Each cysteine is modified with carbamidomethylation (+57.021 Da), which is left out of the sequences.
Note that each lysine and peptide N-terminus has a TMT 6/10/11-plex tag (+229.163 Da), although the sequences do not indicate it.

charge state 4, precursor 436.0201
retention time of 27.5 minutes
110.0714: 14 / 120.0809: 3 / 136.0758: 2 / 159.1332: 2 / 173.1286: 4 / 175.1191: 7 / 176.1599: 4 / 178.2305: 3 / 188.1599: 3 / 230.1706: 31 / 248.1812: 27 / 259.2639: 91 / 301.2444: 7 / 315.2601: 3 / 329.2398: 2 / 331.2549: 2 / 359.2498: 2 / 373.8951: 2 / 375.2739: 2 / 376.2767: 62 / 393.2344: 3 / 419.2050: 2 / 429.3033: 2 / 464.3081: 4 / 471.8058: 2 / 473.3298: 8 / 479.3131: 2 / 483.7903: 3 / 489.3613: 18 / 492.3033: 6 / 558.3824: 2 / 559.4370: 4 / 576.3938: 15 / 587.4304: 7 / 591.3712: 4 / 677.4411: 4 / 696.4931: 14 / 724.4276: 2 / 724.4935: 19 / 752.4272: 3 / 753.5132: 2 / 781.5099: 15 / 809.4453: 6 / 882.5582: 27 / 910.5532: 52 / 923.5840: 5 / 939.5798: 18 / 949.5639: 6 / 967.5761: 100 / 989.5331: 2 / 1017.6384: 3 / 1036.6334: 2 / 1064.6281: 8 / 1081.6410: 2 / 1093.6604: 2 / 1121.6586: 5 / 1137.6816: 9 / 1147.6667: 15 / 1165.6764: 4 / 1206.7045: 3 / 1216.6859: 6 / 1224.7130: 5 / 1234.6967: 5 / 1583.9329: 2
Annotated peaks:
- y1, 376.2767
- y2, 489.3613
- y3, 576.3938
- y4, 677.4411
- b1, 587.4304
- b2, 724.4935
- b3, 781.5099
- b4, 910.5532
- b5, 967.5761
- b6, 1064.6281
- b7, 1165.6764
- y1-NH3, 359.2498
- y3-H2O, 558.3824
- b5-H2O, 949.5639
- b7-H2O, 1147.6667
- b8-H2O, 1234.6967
- a1, 559.4370
- a2, 696.4931
- a3, 753.5132
- a4, 882.5582
- a5, 939.5798
- a6, 1036.6334
- a7, 1137.6816
- immonium H, 110.0714
- cleaved tag, 230.1706
Call: KHGEGPTSLK - high
Modifications: only the fixed ones
Chemical formula: C69[13C]12H136N17[15N]3O21
Monoisotopic mass: 1740.0503 Da
Mass error: +0.6 ppm
Intensity explained: 65%
Source protein: HTH-type transcriptional regulator CymR (cymR, O34527)
Location: 20-29
Species: Bacillus subtilis
Observed mass: 1740.051 Da
Residues whose order the peaks leave open: none

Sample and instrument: Taxon: Bacillus subtilis PY79. The study asks how metabolic differentiation during sporulation, which depends on the mdfA (yjbA) gene, affects the proteome of mature Bacillus subtilis spores. Wild-type and mdfA deletion spores were labelled with two TMT10plex tags (129C and 130N), combined, and split into eight high-pH reversed-phase fractions. Digestion was done with trypsin. The mass spectrometer was Orbitrap Fusion.